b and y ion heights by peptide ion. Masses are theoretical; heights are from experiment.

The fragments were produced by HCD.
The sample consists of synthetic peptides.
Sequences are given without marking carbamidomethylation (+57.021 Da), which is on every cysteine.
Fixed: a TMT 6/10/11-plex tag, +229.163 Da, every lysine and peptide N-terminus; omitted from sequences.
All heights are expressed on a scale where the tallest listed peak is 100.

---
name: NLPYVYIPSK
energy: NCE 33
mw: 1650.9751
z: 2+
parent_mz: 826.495
mass: [344.213, 376.276, 457.297, 463.308, 554.350, 560.361, 673.445, 717.413, 816.482, 836.508, 935.576, 979.545, 1092.629, 1098.640, 1195.692, 1308.776]
y: [52.00, 11.00, 68.02, 3.00, 3.00, 100.00, 15.00, 12.00, 17.00, 16.00, 5.00, 17.00, 14.00, 2.00, 18.01, 1.00]
assignment: ["b1", "y1", "b2", "y2", "b3", "y3", "y4", "b4", "b5", "y5", "y6", "b6", "b7", "y7", "y8", "y9"]

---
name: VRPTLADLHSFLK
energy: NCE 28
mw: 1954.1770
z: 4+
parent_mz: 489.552
mass: [243.174, 376.276, 411.582, 430.763, 440.593, 487.305, 489.360, 491.798, 527.310, 548.340, 616.869, 636.428, 660.385, 723.460, 982.588, 1095.672]
y: [1.00, 21.00, 20.00, 5.00, 25.00, 22.00, 34.01, 100.00, 3.00, 43.99, 7.00, 17.00, 2.00, 23.00, 2.00, 2.00]
assignment: ["b2(2+)", "y1", "b9(3+)", "y5(2+)", "b10(3+)", "y6(2+)", "y2", "b7(2+)", "b12(3+)", "b8(2+)", "b9(2+)", "y3", "b10(2+)", "y4", "b7", "b8"]

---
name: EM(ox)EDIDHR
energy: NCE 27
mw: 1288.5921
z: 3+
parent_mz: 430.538
mass: [156.593, 175.119, 214.106, 270.648, 312.178, 328.162, 359.213, 427.205, 466.201, 506.248, 540.289, 558.247, 635.291, 655.316, 750.318, 784.358, 863.402, 978.429]
y: [20.00, 17.00, 11.00, 36.01, 100.00, 21.00, 27.00, 89.01, 2.00, 42.99, 37.99, 6.00, 23.00, 25.00, 58.98, 4.00, 3.00, 5.00]
assignment: ["y2(2+)", "y1", "y3(2+)", "y4(2+)", "y2", "y5(2+)", "b1", "y3", "y7(2+)", "b2", "y4", "b7(2+)", "b3", "y5", "b4", "y6", "b5", "b6"]

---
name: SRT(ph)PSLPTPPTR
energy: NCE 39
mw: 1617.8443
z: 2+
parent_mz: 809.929
mass: [175.119, 317.202, 373.219, 470.272, 473.303, 668.373, 781.457, 965.541]
y: [54.98, 9.00, 5.00, 39.99, 17.00, 29.00, 11.00, 100.00]
assignment: ["y1", "b1", "y3", "y4", "b2", "y6", "y7", "y9"]

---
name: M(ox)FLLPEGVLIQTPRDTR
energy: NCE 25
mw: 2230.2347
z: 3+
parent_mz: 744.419
mass: [175.119, 276.167, 377.206, 628.359, 637.358, 741.407, 750.442, 797.949, 928.025, 976.538, 978.545, 1029.069]
y: [2.00, 79.00, 1.00, 4.00, 1.00, 3.00, 4.00, 1.00, 3.00, 2.00, 100.00, 1.00]
assignment: ["y1", "y2", "b1", "y11(2+)", "b3", "y13(2+)", "b4", "y14(2+)", "y16(2+)", "b6", "b15(2+)", "b16(2+)"]

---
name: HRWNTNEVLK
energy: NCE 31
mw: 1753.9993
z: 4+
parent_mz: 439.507
mass: [245.184, 346.853, 376.276, 389.867, 412.230, 462.754, 489.360, 519.775, 584.296, 588.428, 633.831, 1167.586]
y: [4.00, 2.00, 50.00, 2.00, 4.00, 6.00, 68.02, 39.99, 100.00, 3.00, 12.00, 1.00]
assignment: ["y2(2+)", "b6(3+)", "y1", "b7(3+)", "b4(2+)", "b5(2+)", "y2", "b6(2+)", "b7(2+)", "y3", "b8(2+)", "b7"]

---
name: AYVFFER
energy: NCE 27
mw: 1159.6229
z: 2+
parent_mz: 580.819
mass: [175.119, 301.207, 304.162, 451.230, 464.271, 563.339, 598.298, 697.367, 710.407, 857.476, 860.430, 986.518]
y: [100.00, 23.00, 9.00, 2.00, 14.00, 31.01, 7.00, 5.00, 33.01, 22.00, 11.00, 25.00]
assignment: ["y1", "b1", "y2", "y3", "b2", "b3", "y4", "y5", "b4", "b5", "y6", "b6"]

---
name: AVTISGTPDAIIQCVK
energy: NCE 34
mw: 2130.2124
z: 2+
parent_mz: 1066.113
mass: [301.207, 376.276, 400.276, 475.344, 501.323, 614.407, 635.375, 701.440, 758.461, 763.433, 859.509, 876.517, 989.602, 1060.639, 1071.588, 1142.625, 1255.710, 1272.718, 1368.794, 1373.766, 1430.787, 1496.852, 1517.819, 1630.904, 1731.951]
y: [61.91, 71.44, 80.96, 28.56, 90.48, 76.17, 52.39, 52.39, 33.33, 57.13, 100.00, 47.61, 14.28, 52.39, 38.09, 23.80, 28.56, 90.48, 14.28, 9.52, 23.80, 4.76, 33.33, 9.52, 9.52]
assignment: ["b1", "y1", "b2", "y2", "b3", "b4", "y3", "b5", "b6", "y4", "b7", "y5", "y6", "y7", "b9", "b10", "b11", "y9", "b12", "y10", "y11", "b13", "y12", "y13", "y14"]

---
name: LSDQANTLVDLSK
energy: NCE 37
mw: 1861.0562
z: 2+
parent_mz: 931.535
mass: [343.254, 376.276, 430.286, 463.308, 545.313, 576.392, 673.372, 691.419, 744.409, 790.487, 858.452, 903.571, 959.500, 1004.619, 1072.584, 1118.662, 1171.652, 1189.699, 1286.679, 1317.758, 1399.763, 1432.785, 1486.795, 1519.817]
y: [39.99, 49.00, 17.00, 39.99, 100.00, 79.00, 34.01, 41.99, 26.00, 25.00, 23.00, 16.00, 26.00, 13.00, 20.00, 12.00, 15.00, 9.00, 34.01, 13.00, 6.00, 2.00, 4.00, 9.00]
assignment: ["b1", "y1", "b2", "y2", "b3", "y3", "b4", "y4", "b5", "y5", "b6", "y6", "b7", "y7", "b8", "y8", "b9", "y9", "b10", "y10", "b11", "y11", "b12", "y12"]

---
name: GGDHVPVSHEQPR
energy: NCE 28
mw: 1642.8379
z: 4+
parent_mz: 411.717
mass: [175.119, 272.172, 298.653, 317.167, 333.670, 348.187, 377.186, 395.876, 400.230, 426.720, 446.248, 458.232, 459.240, 475.246, 524.780, 529.273, 596.299, 666.332, 695.367, 753.364, 852.432]
y: [5.00, 7.00, 100.00, 10.00, 8.00, 14.00, 21.00, 2.00, 7.00, 8.00, 1.00, 2.00, 28.00, 75.98, 4.00, 9.00, 23.00, 3.00, 2.00, 14.00, 2.00]
assignment: ["y1", "y2", "b4(2+)", "y8(3+)", "y5(2+)", "b5(2+)", "y6(2+)", "y10(3+)", "y3", "y7(2+)", "b7(2+)", "b11(3+)", "b3", "y8(2+)", "y9(2+)", "y4", "b4", "y5", "b5", "y6", "y7"]

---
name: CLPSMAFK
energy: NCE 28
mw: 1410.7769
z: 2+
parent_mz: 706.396
mass: [376.276, 390.201, 455.257, 503.285, 511.799, 523.344, 594.381, 600.338, 687.370, 725.422, 812.454, 818.410, 889.447, 909.507, 1022.591, 1036.516]
y: [18.99, 62.01, 4.00, 100.00, 4.00, 13.00, 13.00, 2.00, 6.00, 6.00, 5.00, 9.00, 7.00, 83.98, 18.99, 7.00]
assignment: ["y1", "b1", "y6(2+)", "b2", "y7(2+)", "y2", "y3", "b3", "b4", "y4", "y5", "b5", "b6", "y6", "y7", "b7"]

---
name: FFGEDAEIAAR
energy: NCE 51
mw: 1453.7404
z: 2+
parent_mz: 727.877
mass: [175.119, 246.156, 317.193, 377.239, 430.277, 524.307, 559.320, 581.328, 630.357, 710.371, 745.384, 825.398, 896.435, 931.448, 1025.478]
y: [97.02, 15.00, 13.00, 54.00, 25.00, 26.00, 3.00, 23.00, 23.00, 25.00, 3.00, 100.00, 15.00, 2.00, 7.00]
assignment: ["y1", "y2", "y3", "b1", "y4", "b2", "y5", "b3", "y6", "b4", "y7", "b5", "b6", "y9", "b7"]